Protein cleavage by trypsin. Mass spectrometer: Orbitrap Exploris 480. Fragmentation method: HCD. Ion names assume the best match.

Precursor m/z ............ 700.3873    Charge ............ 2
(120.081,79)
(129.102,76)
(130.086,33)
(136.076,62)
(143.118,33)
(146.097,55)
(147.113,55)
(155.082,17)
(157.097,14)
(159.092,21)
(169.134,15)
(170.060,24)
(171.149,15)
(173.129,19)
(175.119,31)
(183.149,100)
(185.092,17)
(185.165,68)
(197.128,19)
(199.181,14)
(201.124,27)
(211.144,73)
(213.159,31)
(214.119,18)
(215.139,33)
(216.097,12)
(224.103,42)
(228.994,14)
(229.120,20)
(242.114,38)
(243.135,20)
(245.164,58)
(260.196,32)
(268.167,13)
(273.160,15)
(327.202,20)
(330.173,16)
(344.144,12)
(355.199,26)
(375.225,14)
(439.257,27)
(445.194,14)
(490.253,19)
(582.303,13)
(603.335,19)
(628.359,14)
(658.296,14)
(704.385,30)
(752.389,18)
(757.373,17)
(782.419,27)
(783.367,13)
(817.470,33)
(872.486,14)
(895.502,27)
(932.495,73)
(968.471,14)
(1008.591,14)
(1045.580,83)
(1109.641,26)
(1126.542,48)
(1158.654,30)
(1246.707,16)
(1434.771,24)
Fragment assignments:
y1 +K 147.113
y2 +I 260.196
y3 +D 375.225
y4 +N(deam) 490.253
y5 +L 603.335
y6 +T 704.385
y7 +L 817.470
y8 +D 932.495
y9 +L 1045.580
y10 +L 1158.654
y11 2+ +P 628.359
b3 +GSP 242.114
b4 +L 355.199
y1-H2O 129.102
y1-NH3 130.086
b3-H2O 224.103
a3 214.119
a4 327.202
LN(deam)D internal 344.144
PLLD internal 439.257
TLN(deam)D internal 445.194
Ranking: {"GSPLLDLTLN(deam)DIK": "99%"}
Modified residues: deamidation on N10
Formula: C62H106N14O22
Calculated mass: 1398.7606 Da
Error: -0.4 ppm
Explained intensity: 37%
Measured neutral mass: 1398.760 Da
Residues the ladder does not order: G1-S2